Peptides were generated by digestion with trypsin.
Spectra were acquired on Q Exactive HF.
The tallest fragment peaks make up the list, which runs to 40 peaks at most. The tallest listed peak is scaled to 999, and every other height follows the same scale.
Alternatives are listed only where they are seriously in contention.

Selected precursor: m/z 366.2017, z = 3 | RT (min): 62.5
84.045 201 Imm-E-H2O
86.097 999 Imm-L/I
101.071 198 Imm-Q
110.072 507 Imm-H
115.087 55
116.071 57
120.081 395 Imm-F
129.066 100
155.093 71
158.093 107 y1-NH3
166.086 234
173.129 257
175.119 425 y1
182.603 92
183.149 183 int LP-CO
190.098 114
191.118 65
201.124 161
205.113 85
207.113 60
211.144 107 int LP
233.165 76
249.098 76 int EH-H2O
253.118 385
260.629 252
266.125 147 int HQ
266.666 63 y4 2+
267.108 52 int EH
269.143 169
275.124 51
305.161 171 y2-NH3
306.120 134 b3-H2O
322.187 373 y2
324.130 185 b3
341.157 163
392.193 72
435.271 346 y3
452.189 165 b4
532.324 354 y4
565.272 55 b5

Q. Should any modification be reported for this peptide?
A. No, none.

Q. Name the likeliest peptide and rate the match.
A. GEHQLPLFR
ID confidence: firm, 99%